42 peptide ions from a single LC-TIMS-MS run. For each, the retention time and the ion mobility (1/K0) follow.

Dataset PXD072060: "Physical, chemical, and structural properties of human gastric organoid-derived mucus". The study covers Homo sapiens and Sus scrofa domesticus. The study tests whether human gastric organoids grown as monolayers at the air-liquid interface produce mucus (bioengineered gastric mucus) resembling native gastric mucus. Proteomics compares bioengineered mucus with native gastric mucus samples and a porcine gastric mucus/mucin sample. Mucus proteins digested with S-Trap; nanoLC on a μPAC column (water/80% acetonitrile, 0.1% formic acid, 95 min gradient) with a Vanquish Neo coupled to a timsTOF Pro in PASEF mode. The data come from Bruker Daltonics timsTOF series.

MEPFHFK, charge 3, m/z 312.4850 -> 1/K0 0.643, RT 25.8 min
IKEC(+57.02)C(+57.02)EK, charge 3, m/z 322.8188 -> 1/K0 0.659, RT 1.9 min
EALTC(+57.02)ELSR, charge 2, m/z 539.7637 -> 1/K0 0.829, RT 21.0 min
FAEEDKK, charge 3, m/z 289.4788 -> 1/K0 0.648, RT 2.2 min
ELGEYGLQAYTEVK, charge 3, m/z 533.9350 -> 1/K0 0.786, RT 38.7 min
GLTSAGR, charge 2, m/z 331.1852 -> 1/K0 0.680, RT 3.3 min
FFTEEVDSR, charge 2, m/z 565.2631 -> 1/K0 0.848, RT 24.0 min
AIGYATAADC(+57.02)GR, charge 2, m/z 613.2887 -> 1/K0 0.869, RT 17.2 min
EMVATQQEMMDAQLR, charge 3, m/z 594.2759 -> 1/K0 0.831, RT 33.5 min
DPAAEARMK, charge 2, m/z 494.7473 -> 1/K0 0.776, RT 19.4 min
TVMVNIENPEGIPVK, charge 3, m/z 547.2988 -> 1/K0 0.892, RT 40.5 min
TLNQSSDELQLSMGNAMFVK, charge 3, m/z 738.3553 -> 1/K0 0.945, RT 50.2 min
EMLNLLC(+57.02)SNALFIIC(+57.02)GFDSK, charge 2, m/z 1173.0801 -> 1/K0 1.250, RT 78.7 min
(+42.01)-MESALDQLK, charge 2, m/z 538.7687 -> 1/K0 0.870, RT 40.7 min
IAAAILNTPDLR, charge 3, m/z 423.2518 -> 1/K0 0.744, RT 38.3 min
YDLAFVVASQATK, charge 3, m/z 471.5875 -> 1/K0 0.786, RT 43.3 min
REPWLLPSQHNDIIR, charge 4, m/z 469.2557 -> 1/K0 0.764, RT 39.6 min
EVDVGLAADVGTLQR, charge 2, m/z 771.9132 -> 1/K0 0.984, RT 39.2 min
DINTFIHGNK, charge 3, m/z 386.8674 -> 1/K0 0.684, RT 25.2 min
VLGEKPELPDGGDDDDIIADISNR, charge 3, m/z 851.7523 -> 1/K0 0.912, RT 48.0 min
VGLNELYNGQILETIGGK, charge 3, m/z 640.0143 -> 1/K0 0.867, RT 56.2 min
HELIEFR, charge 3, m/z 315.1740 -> 1/K0 0.667, RT 25.1 min
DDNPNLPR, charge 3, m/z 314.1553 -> 1/K0 0.666, RT 12.0 min
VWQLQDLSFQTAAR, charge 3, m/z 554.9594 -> 1/K0 0.811, RT 50.1 min
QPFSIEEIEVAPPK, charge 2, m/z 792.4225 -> 1/K0 0.994, RT 46.3 min
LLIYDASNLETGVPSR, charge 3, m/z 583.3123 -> 1/K0 0.863, RT 43.0 min
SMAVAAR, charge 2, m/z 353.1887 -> 1/K0 0.699, RT 6.2 min
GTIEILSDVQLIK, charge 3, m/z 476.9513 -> 1/K0 0.729, RT 54.6 min
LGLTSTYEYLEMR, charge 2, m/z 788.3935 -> 1/K0 1.013, RT 47.9 min
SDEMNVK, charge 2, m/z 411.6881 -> 1/K0 0.740, RT 4.8 min
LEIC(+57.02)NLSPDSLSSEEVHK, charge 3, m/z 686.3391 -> 1/K0 0.902, RT 39.7 min
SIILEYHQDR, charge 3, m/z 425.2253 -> 1/K0 0.727, RT 23.3 min
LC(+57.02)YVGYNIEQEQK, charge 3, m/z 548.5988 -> 1/K0 0.830, RT 30.9 min
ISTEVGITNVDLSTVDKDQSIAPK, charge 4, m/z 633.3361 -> 1/K0 0.835, RT 43.6 min
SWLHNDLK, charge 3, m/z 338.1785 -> 1/K0 0.688, RT 21.5 min
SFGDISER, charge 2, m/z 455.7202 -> 1/K0 0.774, RT 16.8 min
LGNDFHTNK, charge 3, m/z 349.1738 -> 1/K0 0.676, RT 8.6 min
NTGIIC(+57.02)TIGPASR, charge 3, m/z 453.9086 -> 1/K0 0.672, RT 28.7 min
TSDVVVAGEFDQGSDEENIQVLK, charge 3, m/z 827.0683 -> 1/K0 0.911, RT 44.1 min
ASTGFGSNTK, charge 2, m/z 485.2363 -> 1/K0 0.792, RT 5.0 min
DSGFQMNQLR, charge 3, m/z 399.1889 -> 1/K0 0.702, RT 26.4 min
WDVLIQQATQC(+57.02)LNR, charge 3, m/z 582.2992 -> 1/K0 0.792, RT 47.1 min